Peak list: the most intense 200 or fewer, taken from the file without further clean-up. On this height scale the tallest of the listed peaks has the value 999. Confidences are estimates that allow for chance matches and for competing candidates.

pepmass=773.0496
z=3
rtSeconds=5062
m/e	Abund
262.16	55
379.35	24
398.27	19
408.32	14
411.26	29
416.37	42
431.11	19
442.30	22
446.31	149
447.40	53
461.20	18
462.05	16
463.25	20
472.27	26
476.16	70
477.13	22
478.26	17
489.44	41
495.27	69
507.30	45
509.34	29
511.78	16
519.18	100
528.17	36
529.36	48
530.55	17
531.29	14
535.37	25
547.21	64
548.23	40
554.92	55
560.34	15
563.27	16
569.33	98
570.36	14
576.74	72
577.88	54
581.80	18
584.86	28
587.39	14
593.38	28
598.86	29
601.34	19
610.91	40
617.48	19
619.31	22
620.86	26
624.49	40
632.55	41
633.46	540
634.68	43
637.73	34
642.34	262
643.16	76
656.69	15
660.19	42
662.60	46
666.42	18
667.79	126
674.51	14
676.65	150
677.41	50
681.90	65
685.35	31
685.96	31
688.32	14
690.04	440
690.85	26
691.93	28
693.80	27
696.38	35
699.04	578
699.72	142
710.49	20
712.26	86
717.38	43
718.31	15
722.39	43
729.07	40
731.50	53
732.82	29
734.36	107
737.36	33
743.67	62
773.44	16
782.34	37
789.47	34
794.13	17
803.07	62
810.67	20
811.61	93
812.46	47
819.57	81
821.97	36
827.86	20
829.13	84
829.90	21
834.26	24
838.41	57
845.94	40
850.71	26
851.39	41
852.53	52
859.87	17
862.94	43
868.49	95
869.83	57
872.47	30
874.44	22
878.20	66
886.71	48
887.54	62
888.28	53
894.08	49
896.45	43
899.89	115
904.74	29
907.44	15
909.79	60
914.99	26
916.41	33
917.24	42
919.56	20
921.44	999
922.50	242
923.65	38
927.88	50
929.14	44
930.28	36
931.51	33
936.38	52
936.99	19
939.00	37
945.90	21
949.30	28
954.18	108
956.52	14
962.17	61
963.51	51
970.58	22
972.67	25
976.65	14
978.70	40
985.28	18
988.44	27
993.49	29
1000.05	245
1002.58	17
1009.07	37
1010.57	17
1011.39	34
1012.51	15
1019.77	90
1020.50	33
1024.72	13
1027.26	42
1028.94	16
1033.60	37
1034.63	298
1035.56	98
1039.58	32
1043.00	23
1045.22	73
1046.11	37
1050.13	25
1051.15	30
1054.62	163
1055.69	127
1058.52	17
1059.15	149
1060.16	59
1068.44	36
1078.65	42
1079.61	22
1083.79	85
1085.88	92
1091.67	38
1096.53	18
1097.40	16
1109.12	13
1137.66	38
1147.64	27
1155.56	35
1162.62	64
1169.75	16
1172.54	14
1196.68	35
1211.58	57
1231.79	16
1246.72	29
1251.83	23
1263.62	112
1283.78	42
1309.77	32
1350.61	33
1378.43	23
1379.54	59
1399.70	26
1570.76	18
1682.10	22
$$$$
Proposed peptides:
* SITC(cam)IHGVWTQLPQC(triox)VAIDK [0.85]
PTMs: carbamidomethylation on C4 and trioxidation on C15 | Precursor error: +1.2 ppm | Bonds covered: 11 of 19 | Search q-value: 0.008 | Species: Homo sapiens | Observed mass: 2316.127 Da | Stretches of unproven order: S1-I2, T3-H6, G7-V8, P13-Q14, C15-V16, A17-I18
Ions assigned: 262.16 y2, 446.31 y4, 447.40 y4 M+1, 569.33 b10-H2O^2, 633.46 b11-H2O^2, 642.34 b11^2, 690.04 b12-H2O^2, 696.38 y6, 699.04 b12^2, 712.26 b6, 811.61 b14^2, 868.49 b8, 921.44 y8, 922.50 y8 M+1, 1019.77 b18-H2O^2, 1034.63 y9, 1035.56 y9 M+1, 1054.62 b9, 1055.69 b9 M+1, 1059.15 y18^2, 1085.88 b19^2, 1155.56 b10, 1162.62 y10, 1263.62 y11

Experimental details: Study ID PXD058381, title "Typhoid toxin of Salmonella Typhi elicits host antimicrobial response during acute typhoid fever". Species sampled: Homo sapiens. Sample conditions: material: blood plasma, immunodepleted of 14 abundant proteins. Digestion enzyme: trypsin. Spectra were acquired by CID fragmentation; the instrument was LTQ Orbitrap Elite. The fragment scans are low resolution (about ±0.5 m/z).